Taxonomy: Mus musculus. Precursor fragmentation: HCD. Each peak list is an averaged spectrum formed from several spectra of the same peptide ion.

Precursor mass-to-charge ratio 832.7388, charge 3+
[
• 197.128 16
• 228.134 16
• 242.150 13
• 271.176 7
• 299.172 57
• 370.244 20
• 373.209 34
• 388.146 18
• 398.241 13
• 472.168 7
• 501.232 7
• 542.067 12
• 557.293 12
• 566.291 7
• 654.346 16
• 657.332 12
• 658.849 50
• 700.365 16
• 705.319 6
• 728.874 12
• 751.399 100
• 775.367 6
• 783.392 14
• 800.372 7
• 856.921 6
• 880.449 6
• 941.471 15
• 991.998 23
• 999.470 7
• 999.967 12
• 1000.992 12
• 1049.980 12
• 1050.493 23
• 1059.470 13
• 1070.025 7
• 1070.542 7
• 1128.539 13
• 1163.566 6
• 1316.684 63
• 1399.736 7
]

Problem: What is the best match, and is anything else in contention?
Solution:
#1 AAVGVTGNDITT[Phospho]PPNKEPPPSPEK [fairly high, 90%]
#2 AAVGVTGNDIT[Phospho]TPPNKEPPPSPEK [very low, 10%]

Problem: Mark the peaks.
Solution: 228.134 int(AVG) | 242.150 b3 | 271.176 a4 | 299.172 b4 | 370.244 a5 | 373.209 y3 | 388.146 int(TGND) | 398.241 b5 | 557.293 y5 | 566.291 int(PPNKE) | 654.346 y6 | 658.849 y12^2 | 700.365 y13-H3PO4^2 | 751.399 y7 | 800.372 b16-NH3^2 | 880.449 y8 | 999.470 y18^2 | 999.967 y18^2 13C | 1000.992 y19-H3PO4^2 | 1049.980 y19^2 | 1050.493 y19^2 13C | 1316.684 y12 | 1399.736 y13-H3PO4

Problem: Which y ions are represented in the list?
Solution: y3, y5, y6, y7, y8, y12, y18 and y19.